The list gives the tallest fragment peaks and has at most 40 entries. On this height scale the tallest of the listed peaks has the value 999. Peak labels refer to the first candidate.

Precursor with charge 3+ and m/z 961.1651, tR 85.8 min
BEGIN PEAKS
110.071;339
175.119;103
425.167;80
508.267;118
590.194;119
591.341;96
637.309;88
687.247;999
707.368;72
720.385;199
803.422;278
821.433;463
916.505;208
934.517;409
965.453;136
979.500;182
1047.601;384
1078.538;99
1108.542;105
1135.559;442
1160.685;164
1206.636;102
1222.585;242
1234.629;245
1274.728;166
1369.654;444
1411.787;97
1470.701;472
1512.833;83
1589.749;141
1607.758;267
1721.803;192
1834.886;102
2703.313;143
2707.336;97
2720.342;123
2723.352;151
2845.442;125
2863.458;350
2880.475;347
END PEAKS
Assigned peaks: 175.119 y1 +R, 508.267 y3 +WF, 637.309 y4 +E, 979.500 y7 +TQI, 1108.542 y8 +E, 1222.585 y9 +N, 1369.654 y10 +F, 1470.701 y11 +T, 1607.758 y12 +H, 1721.803 y13 +N, 1834.886 y14 +L, 591.341 b3 +[TMTpro]-GTQ, 720.385 b4 +E, 821.433 b5 +T, 934.517 b6 +I, 1047.601 b7 +L, 1160.685 b8 +L, 1274.728 b9 +N, 1411.787 b10 +H, 1512.833 b11 +T, 1589.749 y12-18, 803.422 b5-18, 916.505 b6-18, 110.071 imm H
Matches:
1. [TMTpro]-GTQETILLNHTFNETQIEWFR - secure
PTMs: a TMTpro tag on the N-terminus; Chemical formula: C124[13C]7H198N32[15N]2O39; Protein match: Aconitate hydratase, mitochondrial (Aco2, Q9ER34); Protein positions: 747-767; Species: Rattus norvegicus; Neutral mass: 2880.473 Da; Cleavage: one end was not made by the enzyme; Order taken from the database: G1-Q3, T15-I17, W19-F20

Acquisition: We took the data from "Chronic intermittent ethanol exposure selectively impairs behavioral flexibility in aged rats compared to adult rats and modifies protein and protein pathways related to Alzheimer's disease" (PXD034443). The specimen is from Rattus norvegicus. Sample conditions: material: hippocampus; time: aged (70 weeks old at start); tmt mix: ethanol gavage and water gavage rats; fraction: 2. Proteins were subjected to digestion with trypsin. The mass spectrometer used for acquisition was Q Exactive HF.